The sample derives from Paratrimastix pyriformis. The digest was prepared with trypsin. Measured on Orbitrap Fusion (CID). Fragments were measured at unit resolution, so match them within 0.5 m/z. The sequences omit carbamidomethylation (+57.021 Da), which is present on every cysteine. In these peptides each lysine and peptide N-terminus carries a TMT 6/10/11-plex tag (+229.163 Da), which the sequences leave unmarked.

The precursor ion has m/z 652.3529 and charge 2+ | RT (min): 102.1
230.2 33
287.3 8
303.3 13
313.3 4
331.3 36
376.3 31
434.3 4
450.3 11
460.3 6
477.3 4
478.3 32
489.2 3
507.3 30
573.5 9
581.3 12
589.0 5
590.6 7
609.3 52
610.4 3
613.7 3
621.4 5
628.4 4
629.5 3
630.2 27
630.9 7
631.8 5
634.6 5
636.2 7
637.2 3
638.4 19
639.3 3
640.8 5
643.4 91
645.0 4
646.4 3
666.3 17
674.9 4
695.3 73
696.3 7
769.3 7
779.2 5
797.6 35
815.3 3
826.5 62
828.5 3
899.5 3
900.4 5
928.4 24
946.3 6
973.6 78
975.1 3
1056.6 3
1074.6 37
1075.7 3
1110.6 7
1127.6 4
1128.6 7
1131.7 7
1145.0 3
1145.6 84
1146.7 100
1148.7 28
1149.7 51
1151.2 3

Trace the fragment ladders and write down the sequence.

A neutral mass of 1302.691 Da follows from the precursor at m/z 652.3529 with charge 2+.

Stepping through the y ions from the C-terminus, beginning from water plus a proton (19.018):
y1 376.3: +357.3 = K(+229.16)
y2 507.3: +131.0 = M
y3 638.4: +131.1 = M
y4 695.3: +56.9 = G
y5 826.5: +131.2 = M
y6 973.6: +147.1 = F
MH+ - last y ion: 330.1 = T with the terminal +229.16

Starting from a proton (1.007), the b series reads from the N-terminus:
b1 331.3: +330.3 = T with the terminal +229.16
b2 478.3: +147.0 = F
b3 609.3: +131.0 = M
b4 666.3: +57.0 = G
b5 797.6: +131.3 = M
b6 928.4: +130.8 = M
The last b ion falls 357.3 short of MH+ minus water, which corresponds to K(+229.16)

The spectrum matches TFMGMMK, whose calculated mass is 1302.690 Da.

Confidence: high
Explained peaks: p-H2O++ at 643.4, y6 at 973.6, y4 at 695.3, y5 at 826.5, b3 at 609.3, b1 at 331.3, b5 at 797.6, b2 at 478.3, y1 at 376.3, y2 at 507.3, b6 at 928.4, y3 at 638.4, b4 at 666.3, a1 at 303.3, a3 at 581.3, a2 at 450.3, y4 13C at 696.3, b2-H2O at 460.3, y3-NH3 at 621.4, a6 at 900.4, b3 13C at 610.4, y2-H2O at 489.2, y3 13C at 639.3